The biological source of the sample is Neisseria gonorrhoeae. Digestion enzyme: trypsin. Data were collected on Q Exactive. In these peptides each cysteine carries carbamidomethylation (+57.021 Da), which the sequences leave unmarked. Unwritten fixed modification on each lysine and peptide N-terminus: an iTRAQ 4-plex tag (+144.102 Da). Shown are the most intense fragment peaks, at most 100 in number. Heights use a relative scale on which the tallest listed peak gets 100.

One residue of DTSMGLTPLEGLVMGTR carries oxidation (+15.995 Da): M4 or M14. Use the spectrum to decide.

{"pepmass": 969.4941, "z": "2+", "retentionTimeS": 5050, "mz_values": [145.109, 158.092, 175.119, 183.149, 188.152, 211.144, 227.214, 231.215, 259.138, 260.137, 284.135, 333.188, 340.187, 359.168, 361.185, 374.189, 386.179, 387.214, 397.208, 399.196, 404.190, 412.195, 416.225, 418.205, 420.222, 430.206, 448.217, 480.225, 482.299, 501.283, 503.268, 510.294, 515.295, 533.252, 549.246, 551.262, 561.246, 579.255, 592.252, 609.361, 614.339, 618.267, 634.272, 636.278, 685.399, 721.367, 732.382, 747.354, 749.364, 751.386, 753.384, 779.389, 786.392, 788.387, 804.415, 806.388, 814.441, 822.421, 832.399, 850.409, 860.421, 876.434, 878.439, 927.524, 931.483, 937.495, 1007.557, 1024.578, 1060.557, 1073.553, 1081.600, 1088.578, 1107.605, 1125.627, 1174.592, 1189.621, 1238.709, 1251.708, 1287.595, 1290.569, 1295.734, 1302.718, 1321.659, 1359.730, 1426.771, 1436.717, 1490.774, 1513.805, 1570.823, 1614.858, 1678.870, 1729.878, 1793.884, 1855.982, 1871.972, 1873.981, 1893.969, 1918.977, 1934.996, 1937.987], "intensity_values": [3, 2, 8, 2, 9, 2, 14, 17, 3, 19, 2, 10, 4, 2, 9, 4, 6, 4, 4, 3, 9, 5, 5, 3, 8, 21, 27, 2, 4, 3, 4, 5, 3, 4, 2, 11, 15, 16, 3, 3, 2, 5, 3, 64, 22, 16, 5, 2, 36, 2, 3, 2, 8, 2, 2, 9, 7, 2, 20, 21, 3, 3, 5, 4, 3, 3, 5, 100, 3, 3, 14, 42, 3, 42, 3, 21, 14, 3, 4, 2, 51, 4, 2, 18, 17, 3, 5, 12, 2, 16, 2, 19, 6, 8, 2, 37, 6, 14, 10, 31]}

Result: site M14, DTSMGLTPLEGLVM[Oxidation]GTR. With the modification on M14 there is a fit to b5 at 636.278, b6 at 749.364 and y10 at 1088.578; with it on M4 there is not.

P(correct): 0.99
Assignments:
- 175.12: y1
- 333.19: y3
- 480.23: y4
- 878.44: y8
- 1088.58: y10
- 1189.62: y11
- 1302.72: y12
- 1359.73: y13
- 1490.77: y14
- 260.14: b1
- 361.19: b2
- 448.22: b3
- 579.26: b4
- 636.28: b5
- 749.36: b6
- 850.41: b7
- 1060.56: b9
- 158.09: y1-17
- 259.14: y2-17
- 416.23: y4-64
- 515.30: y5-64
- 685.40: y7-64
- 814.44: y8-64
- 927.52: y9-64
- 1024.58: y10-64
- 1125.63: y11-64
- 1238.71: y12-64
- 1295.73: y13-64
- 1426.77: y14-64
- 1513.81: y15-64
- 1614.86: y16-64
- 430.21: b3-18
- 561.25: b4-18
- 618.27: b5-18
- 832.40: b7-18
- 420.22: a3
- 551.26: a4
- 721.37: a6
- 822.42: a7
- 937.50: parent-64(2+)
- 1937.99: parent
- 340.19: int(PLE)
- 397.21: int(PLEG)
- 510.29: int(PLEGL)
- 609.36: int(PLEGLV)
- 145.11: cleaved tag